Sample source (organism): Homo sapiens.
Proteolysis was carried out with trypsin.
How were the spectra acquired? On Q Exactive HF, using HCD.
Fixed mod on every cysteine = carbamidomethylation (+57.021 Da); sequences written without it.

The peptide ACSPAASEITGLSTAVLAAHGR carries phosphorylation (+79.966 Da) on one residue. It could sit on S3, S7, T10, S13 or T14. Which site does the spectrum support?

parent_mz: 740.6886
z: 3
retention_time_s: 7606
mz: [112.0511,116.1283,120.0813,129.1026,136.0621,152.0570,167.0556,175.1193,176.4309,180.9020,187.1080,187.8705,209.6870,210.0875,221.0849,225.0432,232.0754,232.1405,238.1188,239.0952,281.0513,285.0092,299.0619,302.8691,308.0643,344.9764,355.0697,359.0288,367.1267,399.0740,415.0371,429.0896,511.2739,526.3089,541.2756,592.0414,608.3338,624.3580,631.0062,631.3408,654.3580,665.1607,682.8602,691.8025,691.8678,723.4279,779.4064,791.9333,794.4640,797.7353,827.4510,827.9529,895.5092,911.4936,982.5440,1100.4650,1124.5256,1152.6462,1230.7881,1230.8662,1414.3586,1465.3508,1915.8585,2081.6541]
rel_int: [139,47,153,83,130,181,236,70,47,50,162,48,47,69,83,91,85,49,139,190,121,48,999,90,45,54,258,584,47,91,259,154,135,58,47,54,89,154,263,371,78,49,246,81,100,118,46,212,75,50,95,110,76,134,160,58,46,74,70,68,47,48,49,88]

The modification is located at S3, i.e. ACS[+79.9663]PAASEITGLSTAVLAAHGR. A modification at S3 accounts for y16^2 at 791.9333, y17^2 at 827.4510 and y19^2 at 911.4936, whereas one at S7 does not. y16^2 at 791.9333, y17^2 at 827.4510 and y19^2 at 911.4936 can be explained by S3 but not by T10. Looking at y16^2 at 791.9333, y19^2 at 911.4936 and y10 at 982.5440, the match is with S3, not with S13.

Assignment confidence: very strong
Peak annotations:
175.1193  y1
232.0754  b2
232.1405  y2
399.0740  b3
511.2739  y5
624.3580  y6
723.4279  y7
791.9333  y16^2
794.4640  y8
827.4510  y17^2
827.9529  y17^2 M+1
895.5092  y9
911.4936  y19^2
982.5440  y10
1152.6462  y12